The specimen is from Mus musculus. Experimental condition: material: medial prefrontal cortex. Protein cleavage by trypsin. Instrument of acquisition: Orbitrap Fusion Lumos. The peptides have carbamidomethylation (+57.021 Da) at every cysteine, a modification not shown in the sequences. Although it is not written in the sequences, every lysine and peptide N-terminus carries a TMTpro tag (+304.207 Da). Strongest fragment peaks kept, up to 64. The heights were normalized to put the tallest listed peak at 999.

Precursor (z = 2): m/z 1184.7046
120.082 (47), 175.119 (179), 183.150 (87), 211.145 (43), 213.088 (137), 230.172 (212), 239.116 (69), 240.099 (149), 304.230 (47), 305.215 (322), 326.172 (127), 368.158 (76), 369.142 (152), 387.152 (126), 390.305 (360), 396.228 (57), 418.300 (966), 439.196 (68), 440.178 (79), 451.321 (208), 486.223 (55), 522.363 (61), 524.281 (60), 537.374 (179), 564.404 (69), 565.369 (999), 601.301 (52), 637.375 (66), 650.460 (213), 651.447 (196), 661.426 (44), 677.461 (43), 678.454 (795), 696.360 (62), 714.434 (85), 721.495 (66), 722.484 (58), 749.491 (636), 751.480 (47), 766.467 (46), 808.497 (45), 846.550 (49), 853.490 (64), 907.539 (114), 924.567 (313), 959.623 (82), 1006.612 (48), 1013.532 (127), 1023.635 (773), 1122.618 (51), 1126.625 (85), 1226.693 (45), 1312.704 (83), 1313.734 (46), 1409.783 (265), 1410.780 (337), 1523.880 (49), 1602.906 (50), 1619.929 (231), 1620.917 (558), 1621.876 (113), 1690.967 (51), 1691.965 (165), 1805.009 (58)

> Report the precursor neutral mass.
2367.395 Da; that is (m/z − 1.00728) times 2.

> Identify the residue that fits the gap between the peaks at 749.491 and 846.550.
The interval measures 97.059 and matches proline (P), residue mass 97.053.

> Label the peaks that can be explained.
y1 +R (175.119) | y6 (714.434) | y8 +PL (924.567) | y9 +V (1023.635) | y13 (1409.783) | y15 +PL (1619.929) | y16 +A (1690.967) | b1 +L (418.300) | b2 +F (565.369) | b3 +L (678.454) | b4 +A (749.491) | b5 +P (846.550) | b6 +L (959.623) | y8-NH3 (907.539) | y9-NH3 (1006.612) | y15-NH3 (1602.906) | b12-H2O (1523.880) | a1 (390.305) | a2 (537.374) | a3 (650.460) | a4 (721.495) | internal PL-CO (183.150) | internal PL (211.145) | internal PSSD (387.152) | internal PLGQ (396.228) | internal PSSDV (486.223) | internal PLGQQ (524.281) | F immonium (120.082) | tag ion (305.215) | y13 isotope (1410.780)

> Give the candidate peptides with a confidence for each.
LFLAPLPSSDVPLGQQLLR
Assignment confidence: 0.99

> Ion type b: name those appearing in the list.
b1, b2, b3, b4, b5 and b6.

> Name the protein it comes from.
Arf-GAP with GTPase, ANK repeat and PH domain-containing protein 3 (Agap3, Q8VHH5), residues 772 to 790.

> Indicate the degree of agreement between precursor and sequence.
Error +4.0 ppm vs. calculated m/z 1184.6998.